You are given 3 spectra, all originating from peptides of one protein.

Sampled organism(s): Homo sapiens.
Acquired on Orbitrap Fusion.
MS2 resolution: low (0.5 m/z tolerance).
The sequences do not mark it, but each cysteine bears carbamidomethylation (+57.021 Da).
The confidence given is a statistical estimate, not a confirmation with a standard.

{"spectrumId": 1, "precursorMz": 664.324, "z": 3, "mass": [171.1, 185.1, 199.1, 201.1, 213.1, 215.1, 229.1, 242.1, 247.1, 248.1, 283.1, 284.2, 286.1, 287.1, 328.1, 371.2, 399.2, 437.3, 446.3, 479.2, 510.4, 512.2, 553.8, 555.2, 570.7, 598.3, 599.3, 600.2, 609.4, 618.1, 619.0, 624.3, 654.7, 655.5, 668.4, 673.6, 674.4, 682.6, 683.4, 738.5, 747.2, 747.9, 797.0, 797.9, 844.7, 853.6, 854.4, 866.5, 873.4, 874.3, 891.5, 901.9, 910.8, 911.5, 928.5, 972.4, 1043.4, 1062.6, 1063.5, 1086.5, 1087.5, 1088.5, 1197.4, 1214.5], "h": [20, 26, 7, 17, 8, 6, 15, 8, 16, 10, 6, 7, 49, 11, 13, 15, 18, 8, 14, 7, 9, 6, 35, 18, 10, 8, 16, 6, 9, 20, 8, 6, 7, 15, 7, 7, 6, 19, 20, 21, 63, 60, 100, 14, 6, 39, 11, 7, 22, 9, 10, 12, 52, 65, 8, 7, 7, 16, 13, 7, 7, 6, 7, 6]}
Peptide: AVDLVEEESGAPGEEQR[+10.0083]R[+10.0083]
ID confidence: 99%
Peak labels: b2 (171.1); y1 (185.1); b3 (286.1); a4 (371.2); b4 (399.2); y7++ (446.3); y3 (479.2); y9++ (510.4); y10++ (553.8); b12++ or a6 (599.3); y11-H2O++ or b6-H2O (609.4); y11++ (618.1); y13-H2O++ or b7-H2O (738.5); y13++ (747.2); y14++ (797.0); y15++ (853.6); y7-H2O (873.4); y7-H2O isotope (874.3); y7 (891.5); y16-H2O++ (901.9); y16++ (910.8); b9 (972.4); b12 (1197.4)

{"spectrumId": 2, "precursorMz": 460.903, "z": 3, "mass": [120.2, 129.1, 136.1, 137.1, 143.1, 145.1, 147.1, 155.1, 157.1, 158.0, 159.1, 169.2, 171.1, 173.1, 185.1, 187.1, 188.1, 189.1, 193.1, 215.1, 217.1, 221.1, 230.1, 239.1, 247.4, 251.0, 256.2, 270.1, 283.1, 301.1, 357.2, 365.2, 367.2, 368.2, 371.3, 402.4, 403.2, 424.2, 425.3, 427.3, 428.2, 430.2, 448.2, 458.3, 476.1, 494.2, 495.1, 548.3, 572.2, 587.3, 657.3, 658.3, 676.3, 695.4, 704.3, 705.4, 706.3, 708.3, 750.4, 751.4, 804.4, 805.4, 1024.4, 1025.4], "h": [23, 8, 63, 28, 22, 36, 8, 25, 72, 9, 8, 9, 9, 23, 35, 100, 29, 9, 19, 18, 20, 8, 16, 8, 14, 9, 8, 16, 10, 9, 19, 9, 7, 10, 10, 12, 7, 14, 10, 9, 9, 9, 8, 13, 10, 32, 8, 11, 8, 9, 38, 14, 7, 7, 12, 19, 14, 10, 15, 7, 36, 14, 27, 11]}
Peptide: AITAGYFYHTAR[+10.0083]
ID confidence: 99%
Peak labels: immonium Y (136.1); a2 (157.1); b2 or y1 (185.1); y2-NH3 (239.1); y2 (256.2); y3 or b4 (357.2); y6++ (403.2); y4 (494.2); y4 isotope (495.1); y9++ (548.3); y5 (657.3); y5 isotope (658.3); y6 (804.4); y6 isotope (805.4); y8 or b9 (1024.4)

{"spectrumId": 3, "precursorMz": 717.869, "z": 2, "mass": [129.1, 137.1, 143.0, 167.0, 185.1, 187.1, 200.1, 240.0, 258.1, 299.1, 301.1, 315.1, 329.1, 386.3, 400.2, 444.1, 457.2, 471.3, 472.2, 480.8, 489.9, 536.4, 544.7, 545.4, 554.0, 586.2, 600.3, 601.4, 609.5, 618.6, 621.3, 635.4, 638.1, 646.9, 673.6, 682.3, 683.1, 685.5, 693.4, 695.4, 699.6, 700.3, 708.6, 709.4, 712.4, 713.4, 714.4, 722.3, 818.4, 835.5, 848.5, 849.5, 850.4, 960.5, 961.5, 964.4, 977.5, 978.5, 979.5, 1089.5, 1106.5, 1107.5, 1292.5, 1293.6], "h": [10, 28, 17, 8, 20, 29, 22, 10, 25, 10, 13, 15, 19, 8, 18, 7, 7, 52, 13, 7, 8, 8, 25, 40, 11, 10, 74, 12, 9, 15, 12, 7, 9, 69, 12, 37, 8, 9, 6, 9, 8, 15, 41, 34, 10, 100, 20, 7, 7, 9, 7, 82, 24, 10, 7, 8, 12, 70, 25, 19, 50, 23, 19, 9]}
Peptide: AAGEQEK[+8.0142]LEATNR[+10.0083]
ID confidence: 99%
Peak labels: b2 (143.0); y1-H2O (167.0); y1 (185.1); b3 (200.1); y2 (299.1); a4 (301.1); b4 (329.1); y3 (400.2); b5 (457.2); y4 (471.3); y4 isotope (472.2); y8-H2O++ (480.8); y8++ (489.9); y9++ (554.0); b6 (586.2); y5 (600.3); y5 isotope (601.4); y10-H2O++ (609.5); y10++ (618.6); y11++ (646.9); y12++ (682.3); y6-H2O (695.4); precursor-H2O++ (708.6); y6 (713.4); y6 isotope (714.4); b7 (722.3); b8-NH3 (818.4); b8 (835.5); y7 (849.5); y7 isotope (850.4); y8-H2O (960.5); b9 (964.4); y8 (978.5); y8 isotope (979.5); y9-NH3 (1089.5); y9 (1106.5); y9 isotope (1107.5); y11 (1292.5); y11 isotope (1293.6)

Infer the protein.
Pre-mRNA-splicing factor ATP-dependent RNA helicase DHX16 (DHX16, O60231).

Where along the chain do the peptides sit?
AAGEQEKLEATNR (285-297), AVDLVEEESGAPGEEQRR (311-328), AITAGYFYHTAR (942-953).

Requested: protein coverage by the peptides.
Covered residues: 43/1041 (4%).